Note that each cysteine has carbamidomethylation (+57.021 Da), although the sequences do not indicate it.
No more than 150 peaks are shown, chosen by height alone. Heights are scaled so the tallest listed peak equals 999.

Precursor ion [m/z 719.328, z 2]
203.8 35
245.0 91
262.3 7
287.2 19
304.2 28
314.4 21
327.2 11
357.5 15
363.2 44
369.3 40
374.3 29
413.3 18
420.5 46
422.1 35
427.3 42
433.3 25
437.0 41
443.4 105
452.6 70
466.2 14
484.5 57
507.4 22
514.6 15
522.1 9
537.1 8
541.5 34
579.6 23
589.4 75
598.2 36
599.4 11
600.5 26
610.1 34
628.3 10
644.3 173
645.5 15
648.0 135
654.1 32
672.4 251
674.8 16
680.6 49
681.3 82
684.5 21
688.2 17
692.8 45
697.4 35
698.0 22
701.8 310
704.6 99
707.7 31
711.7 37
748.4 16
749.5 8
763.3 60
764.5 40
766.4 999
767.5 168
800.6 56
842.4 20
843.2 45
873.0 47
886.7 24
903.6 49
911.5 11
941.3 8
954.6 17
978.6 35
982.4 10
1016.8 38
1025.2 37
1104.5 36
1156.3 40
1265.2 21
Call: TCCLHPANATHR
Chance of being right: 99%
Modified residues: only the fixed ones
Intensity explained: 45%
Cleavages seen: 5 of 11
Taxon: Anaerotignum neopropionicum
Order not shown by the fragments: T1-C3, P6-N8, T10-R12
Assigned peaks: 413.3 y3 | 484.5 y4 | 766.4 y7 | 903.6 y8 | 1016.8 y9 | 422.1 b3 | 672.4 b5 | 443.4 y8-H2O++ | 507.4 a4 | 644.3 a5 | 767.5 y7 isotope

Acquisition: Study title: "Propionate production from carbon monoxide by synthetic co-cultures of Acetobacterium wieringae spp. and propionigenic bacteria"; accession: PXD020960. Species listed for the study: Acetobacterium wieringae and Anaerotignum neopropionicum DSM 3847. The sample: strain: Acetobacterium wieringae strain JM + Anaerotignum neopropionicum DSM 3847; material: cell pellet; treatment: carbon monoxide with 20 mM acetate; medium: basal medium with 1 mM formate, 0.1 g/L yeast extract, 20 mM acetate, CO/N2/CO2 (50:30:20) headspace; time: day 15; extract: SDS lysate, in-gel trypsin digest; fraction: gel slice 2. Enzyme used for proteolysis: trypsin. Mass spectrometer: LTQ Orbitrap. Fragmentation method: CID. Fragment masses are of low resolution, good to about 0.5 m/z.